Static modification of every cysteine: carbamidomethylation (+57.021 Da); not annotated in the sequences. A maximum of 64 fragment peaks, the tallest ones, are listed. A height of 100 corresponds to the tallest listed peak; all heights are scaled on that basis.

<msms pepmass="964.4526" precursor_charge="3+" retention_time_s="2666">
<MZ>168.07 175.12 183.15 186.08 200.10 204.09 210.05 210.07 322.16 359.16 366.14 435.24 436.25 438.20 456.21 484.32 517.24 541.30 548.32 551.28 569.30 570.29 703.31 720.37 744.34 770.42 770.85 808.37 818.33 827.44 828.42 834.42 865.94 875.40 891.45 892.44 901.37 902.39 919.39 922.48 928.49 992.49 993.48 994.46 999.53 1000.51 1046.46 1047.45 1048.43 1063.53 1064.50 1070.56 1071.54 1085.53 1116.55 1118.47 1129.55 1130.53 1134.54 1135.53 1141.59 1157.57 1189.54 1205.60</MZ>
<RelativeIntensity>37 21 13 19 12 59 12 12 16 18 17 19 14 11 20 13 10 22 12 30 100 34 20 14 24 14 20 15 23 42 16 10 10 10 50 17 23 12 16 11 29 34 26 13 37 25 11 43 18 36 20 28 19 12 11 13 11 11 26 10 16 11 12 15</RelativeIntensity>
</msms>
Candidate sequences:
#1 VGDSPIPGAGAYADDTAGAAAATGNGDILM[+15.9949]R, 0.99
Modified residues: oxidation on M30; Calculated monoisotopic mass: 2890.3403 Da; Matched intensity: 47%; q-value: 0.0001; Protein: N(4)-(beta-N-acetylglucosaminyl)-L-asparaginase (AGA, P20933); Location: 235-265; Taxon: Homo sapiens; Measured neutral mass: 2890.336 Da; Stretches of unproven order: V1-S4, P7-A11, A13-A19, G26-D27
Identified fragments: 569.30 = b6, 891.45 = y8, 827.44 = y8-64, 1063.53 = y10, 992.49 = y9, 551.28 = b6-18, 928.49 = y9-64, 1070.56 = y11-64, 1134.54 = y11, 541.30 = a6, 175.12 = y1, 456.21 = b5, 435.24 = y3, 359.16 = b4, 322.16 = y2, 1205.60 = y12, 720.37 = y6, 436.25 = internal PIPGA, 770.42 = y7-64, 484.32 = y4-64, 548.32 = y4, 1085.53 = b12, 200.10 = internal AGA, 922.48 = b11, 438.20 = b5-18, 1116.55 = y11-18, 834.42 = y7

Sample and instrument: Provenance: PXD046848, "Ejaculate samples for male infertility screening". Sample origin: Homo sapiens. Sample details: material: seminal plasma; clinical group: healthy normozoospermic fertile. The enzyme used for digestion was trypsin. Measured on Q Exactive HF.